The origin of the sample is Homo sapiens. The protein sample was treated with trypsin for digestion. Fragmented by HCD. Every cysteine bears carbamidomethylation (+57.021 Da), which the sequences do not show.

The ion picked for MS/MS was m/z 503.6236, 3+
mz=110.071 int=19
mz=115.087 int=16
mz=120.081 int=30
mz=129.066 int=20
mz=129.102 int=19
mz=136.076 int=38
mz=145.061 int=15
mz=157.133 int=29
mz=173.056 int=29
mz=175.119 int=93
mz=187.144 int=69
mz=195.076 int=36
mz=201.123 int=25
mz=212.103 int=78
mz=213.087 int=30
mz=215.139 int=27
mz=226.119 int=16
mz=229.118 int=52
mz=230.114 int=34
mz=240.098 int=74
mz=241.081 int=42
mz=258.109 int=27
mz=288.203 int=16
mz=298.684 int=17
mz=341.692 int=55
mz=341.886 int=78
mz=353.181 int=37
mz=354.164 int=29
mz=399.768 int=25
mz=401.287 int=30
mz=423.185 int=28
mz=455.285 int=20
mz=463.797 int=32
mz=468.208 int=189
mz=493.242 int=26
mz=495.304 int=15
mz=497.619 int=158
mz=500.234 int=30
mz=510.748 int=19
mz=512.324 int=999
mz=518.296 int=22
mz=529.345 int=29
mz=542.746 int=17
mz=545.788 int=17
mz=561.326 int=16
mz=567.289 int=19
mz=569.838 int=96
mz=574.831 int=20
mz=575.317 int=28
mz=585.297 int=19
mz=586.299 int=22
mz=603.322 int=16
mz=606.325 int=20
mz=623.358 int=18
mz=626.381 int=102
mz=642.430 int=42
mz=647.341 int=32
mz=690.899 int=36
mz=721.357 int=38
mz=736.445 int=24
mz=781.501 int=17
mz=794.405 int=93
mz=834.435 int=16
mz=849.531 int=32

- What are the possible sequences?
  QELDPQRLQIIR
Probability correct: 99%

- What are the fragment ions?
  [(175.119, "y1"), (201.123, "internal-LD-CO"), (213.087, "internal-DP"), (226.119, "internal-PQ"), (229.118, "internal-LD"), (230.114, "a2"), (240.098, "b2-H2O"), (241.081, "b2-NH3"), (258.109, "b2"), (288.203, "y2"), (353.181, "b3-H2O"), (354.164, "b3-NH3"), (399.768, "y6++"), (401.287, "y3"), (455.285, "y7-NH3++"), (463.797, "y7++"), (468.208, "b4-H2O"), (495.304, "internal-PQRL"), (497.619, "prec-H2O+++"), (512.324, "y8++"), (529.345, "y4"), (545.788, "b9-H2O++"), (561.326, "y9-NH3++"), (569.838, "y9++"), (623.358, "internal-PQRLQ"), (626.381, "y10++"), (642.430, "y5"), (690.899, "y11++"), (736.445, "internal-PQRLQI"), (781.501, "y6-NH3")]

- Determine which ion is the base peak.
  m/z 512.324 is assigned as y8++, that is, the last 8 residues (PQRLQIIR), charge 2+.

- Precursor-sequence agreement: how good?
  The calculated value is m/z 503.6230, and the resulting error is +1.3 ppm.